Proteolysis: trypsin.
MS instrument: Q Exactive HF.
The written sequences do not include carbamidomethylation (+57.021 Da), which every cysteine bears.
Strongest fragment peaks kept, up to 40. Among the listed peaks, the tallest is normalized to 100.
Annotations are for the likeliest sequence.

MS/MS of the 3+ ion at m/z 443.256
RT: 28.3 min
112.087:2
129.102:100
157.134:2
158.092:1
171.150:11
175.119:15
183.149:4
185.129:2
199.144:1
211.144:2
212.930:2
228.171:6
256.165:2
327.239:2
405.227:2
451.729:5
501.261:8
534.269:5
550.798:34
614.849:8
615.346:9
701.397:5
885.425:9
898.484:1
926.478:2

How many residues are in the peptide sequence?
11 residues in total.

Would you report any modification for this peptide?
Negative.

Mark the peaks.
{"175.119": "y1 +R", "405.227": "y3 +MV", "534.269": "y4 +E", "451.729": "y7 2+ +PRD", "501.261": "y8 2+ +V", "550.798": "y9 2+ +V", "614.849": "y10 2+ +K", "228.171": "b2 +VK", "327.239": "b3 +V", "158.092": "y1-NH3", "885.425": "y7-NH3", "211.144": "b2-NH3", "171.150": "VV-CO internal", "199.144": "VV internal", "112.087": "immonium R-NH3", "615.346": "y10 2+ isotope"}

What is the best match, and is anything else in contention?
VKVVPRDEMVR
Conf.: secure
Runners-up: -

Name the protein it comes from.
ferredoxin--NADP(+) reductase (PWF71_13845, A0AAJ5SKX8, Microbacterium maritypicum), residues 442 to 452 (shared; other genes: 2).